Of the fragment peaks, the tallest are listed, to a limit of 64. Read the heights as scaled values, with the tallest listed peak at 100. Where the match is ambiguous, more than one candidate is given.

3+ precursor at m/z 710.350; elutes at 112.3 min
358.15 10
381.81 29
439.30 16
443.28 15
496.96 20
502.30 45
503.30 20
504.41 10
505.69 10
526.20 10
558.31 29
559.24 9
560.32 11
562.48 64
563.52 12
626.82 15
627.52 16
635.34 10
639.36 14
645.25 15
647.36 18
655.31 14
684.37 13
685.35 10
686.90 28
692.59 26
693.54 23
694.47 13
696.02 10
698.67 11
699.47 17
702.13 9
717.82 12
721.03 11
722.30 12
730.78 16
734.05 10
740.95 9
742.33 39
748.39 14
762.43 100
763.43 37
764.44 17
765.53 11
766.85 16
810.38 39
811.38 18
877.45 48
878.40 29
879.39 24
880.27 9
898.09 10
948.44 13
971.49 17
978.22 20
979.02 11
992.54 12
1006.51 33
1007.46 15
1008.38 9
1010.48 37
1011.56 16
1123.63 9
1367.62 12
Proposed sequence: QFEELYSLLEDPYPMVR [0.90]
Formula: C98H145N21O30S; Calculated mass: 2128.0187 Da; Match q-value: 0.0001; Source protein: Condensin-2 complex subunit G2 (NCAPG2, Q86XI2); Position in protein: 377-393; Taxon: Homo sapiens; Observed mass: 2128.028 Da; Order not shown by the fragments: Q1-L5, S7-L8, P12-Y13, P14-V16
Peak labels: y6++ (381.81), y7++ (439.30), b8-H2O++ (496.96), y4 (502.30), y4 iso1 (503.30), b8++ (505.69), y9++ (560.32), b9++ (562.48), b10++ (626.82), b5 (647.36), b11++ (684.37), y12++ (742.33), y6 (762.43), y6 iso1 (763.43), b6 (810.38), b6 iso1 (811.38), y7 (877.45), y7 iso1 (878.40), b16++ (978.22), y8 (1006.51), y8 iso1 (1007.46), b8 (1010.48), b8 iso1 (1011.56), b9 (1123.63), b11 (1367.62)

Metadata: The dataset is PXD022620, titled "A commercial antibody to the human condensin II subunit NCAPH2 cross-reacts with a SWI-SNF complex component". Sample source (organism): Homo sapiens. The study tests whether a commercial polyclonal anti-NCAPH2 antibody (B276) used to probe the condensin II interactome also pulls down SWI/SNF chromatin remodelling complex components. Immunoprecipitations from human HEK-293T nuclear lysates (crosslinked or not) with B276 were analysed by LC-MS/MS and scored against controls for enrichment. Recorded for this sample: extract: on-bead tryptic digest of immunoprecipitate; method: Orbitrap Fusion Lumos, 50 cm C18 column. Proteolysis: trypsin. Fragmentation technique: CID. Low-resolution MS/MS; allow 0.5 m/z on fragment masses.